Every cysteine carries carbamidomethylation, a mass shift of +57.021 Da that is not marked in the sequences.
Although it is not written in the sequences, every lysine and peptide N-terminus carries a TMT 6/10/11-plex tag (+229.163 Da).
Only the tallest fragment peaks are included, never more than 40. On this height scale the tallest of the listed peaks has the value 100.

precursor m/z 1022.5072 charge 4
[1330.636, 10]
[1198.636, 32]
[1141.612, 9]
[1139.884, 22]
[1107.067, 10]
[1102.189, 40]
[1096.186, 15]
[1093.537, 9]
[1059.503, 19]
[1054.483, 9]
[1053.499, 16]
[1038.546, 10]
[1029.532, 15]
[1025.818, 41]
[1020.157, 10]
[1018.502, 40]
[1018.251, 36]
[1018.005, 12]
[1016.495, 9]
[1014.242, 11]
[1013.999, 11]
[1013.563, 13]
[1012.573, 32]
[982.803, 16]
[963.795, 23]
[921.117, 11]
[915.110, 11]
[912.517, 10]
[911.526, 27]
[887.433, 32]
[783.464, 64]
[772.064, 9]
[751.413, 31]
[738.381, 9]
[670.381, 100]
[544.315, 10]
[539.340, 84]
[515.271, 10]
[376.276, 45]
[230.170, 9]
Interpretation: VRPACTDKDYFYTHTACDTQGETQLMYK [very strong, 99%]
Elemental formula: C170[13C]12H279N42[15N]3O55S3
Precursor error: +2.5 ppm
Protein match: Endosome/lysosome-associated apoptosis and autophagy regulator 1 (Elapor1, B2RYC5)
Position in protein: 64-91
Organism: Rattus norvegicus
Precursor neutral mass: 4086.000 Da
Order not shown by the fragments: V1-D7, K8-D9, Y10-T13, A16-D18
Fragment ions: whole tag at 230.170, y1 at 376.276, b7^2 at 515.271, y2 at 539.340, y3 at 670.381, b14^3 at 738.381, b9^2 at 751.413, b15^3 at 772.064, y4 at 783.464, y13^2 at 887.433, y5 at 911.526, b19^3 at 921.117, b20^3 at 963.795, b21^3 at 982.803, y6 at 1012.573, parent-18^4 at 1018.005, parent-17^4 at 1018.251, parent-17^4+i at 1018.502, y21^3 at 1020.157, b22^3 at 1025.818, b7 at 1029.532, b13^2 at 1038.546, b23^3 at 1059.503, b24^3 at 1102.189, b14^2 at 1107.067, b25^3 at 1139.884, y7 at 1141.612, y8 at 1198.636, b18^2 at 1330.636

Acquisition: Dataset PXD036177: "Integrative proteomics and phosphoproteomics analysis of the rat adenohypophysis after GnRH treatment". Organism of origin: Rattus norvegicus. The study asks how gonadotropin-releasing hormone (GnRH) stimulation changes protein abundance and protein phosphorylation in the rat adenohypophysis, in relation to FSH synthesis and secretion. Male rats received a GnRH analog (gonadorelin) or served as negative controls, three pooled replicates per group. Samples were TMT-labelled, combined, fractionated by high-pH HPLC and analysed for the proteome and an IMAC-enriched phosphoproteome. Sample conditions: material: adenohypophysis; multiplexed conditions: negative control and GnRH (gonadorelin) treated. Enzyme used for proteolysis: trypsin. Note that the data were acquired on Q Exactive HF with HCD fragmentation.